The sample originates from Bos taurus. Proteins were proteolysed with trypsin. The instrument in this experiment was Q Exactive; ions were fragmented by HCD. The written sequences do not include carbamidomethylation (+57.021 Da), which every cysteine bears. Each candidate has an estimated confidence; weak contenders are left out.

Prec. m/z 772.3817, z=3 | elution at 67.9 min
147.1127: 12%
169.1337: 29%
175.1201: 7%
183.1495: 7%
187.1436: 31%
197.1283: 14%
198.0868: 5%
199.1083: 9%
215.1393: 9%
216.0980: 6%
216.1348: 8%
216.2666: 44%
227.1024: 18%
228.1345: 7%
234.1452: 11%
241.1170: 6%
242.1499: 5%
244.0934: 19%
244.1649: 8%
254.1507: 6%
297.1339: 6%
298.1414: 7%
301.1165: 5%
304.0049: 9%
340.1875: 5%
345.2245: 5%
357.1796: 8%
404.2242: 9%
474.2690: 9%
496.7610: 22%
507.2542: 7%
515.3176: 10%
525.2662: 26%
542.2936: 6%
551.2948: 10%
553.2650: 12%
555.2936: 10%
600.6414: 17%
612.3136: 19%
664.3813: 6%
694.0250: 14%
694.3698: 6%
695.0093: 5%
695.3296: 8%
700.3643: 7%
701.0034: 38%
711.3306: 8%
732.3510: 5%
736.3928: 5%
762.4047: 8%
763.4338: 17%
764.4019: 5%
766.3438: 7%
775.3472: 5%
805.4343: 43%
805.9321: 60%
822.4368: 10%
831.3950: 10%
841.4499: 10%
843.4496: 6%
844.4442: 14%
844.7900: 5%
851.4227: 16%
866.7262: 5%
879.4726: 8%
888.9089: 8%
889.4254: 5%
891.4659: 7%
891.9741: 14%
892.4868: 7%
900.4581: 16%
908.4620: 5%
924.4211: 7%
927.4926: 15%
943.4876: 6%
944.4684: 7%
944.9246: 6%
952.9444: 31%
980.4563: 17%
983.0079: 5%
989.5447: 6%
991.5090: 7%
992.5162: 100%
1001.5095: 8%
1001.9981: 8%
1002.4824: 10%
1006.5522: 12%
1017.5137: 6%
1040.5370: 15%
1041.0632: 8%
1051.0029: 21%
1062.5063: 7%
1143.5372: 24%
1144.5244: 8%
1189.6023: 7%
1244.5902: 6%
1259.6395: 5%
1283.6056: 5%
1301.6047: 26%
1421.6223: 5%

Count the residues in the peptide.
Residue count: 21.

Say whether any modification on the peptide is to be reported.
Nope.

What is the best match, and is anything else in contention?
TLPVGADIQNSSDESHLFTQR, probability 99%

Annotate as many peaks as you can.
175.1201 [y1+], 187.1436 [a2+], 197.1283 [b2-H2O+], 215.1393 [b2+], 228.1345 [internal-VGA], 244.0934 [internal-GAD], 254.1507 [internal-PVG], 357.1796 [internal-DIQ], 404.2242 [y3+], 551.2948 [y4+], 664.3813 [y5+], 701.0034 [y19+++], 766.3438 [y13-NH3++], 831.3950 [y14++], 888.9089 [y15++], 924.4211 [y16++], 952.9444 [y17++], 991.5090 [b10-H2O+], 992.5162 [b10-NH3+], 1002.4824 [y18++], 1017.5137 [y8+], 1051.0029 [y19++], 1062.5063 [b20-NH3++]